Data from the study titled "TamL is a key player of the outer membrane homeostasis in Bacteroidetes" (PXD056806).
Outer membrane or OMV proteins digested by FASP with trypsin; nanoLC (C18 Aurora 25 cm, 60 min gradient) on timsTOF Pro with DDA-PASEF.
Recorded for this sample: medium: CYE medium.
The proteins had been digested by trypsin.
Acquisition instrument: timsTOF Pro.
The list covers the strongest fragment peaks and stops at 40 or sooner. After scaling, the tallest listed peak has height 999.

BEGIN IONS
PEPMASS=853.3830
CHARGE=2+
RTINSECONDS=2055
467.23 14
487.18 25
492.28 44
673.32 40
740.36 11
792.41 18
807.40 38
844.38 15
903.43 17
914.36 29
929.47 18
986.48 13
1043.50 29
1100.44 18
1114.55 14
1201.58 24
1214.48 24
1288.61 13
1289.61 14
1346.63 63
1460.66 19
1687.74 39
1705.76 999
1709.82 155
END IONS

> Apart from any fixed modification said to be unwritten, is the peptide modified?
None.

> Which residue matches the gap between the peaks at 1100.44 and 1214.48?
Delta = 114.04; match: asparagine (N) (residue mass 114.04).

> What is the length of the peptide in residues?
Its length is 17 residues.

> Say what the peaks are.
492.28: y4, 792.41: y6, 929.47: y7, 986.48: y8, 1043.50: y9, 1114.55: y10, 1201.58: y11, 1288.61: y12, 673.32: y13^2, 1460.66: y14, 914.36: b11, 1100.44: b12, 1214.48: b13, 487.18: b6-18, 844.38: precursor-18^2, 1705.76: precursor, 1289.61: y12 13C

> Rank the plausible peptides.
SSADGSSAGGHWNPTFK
ID confidence: confident, 99%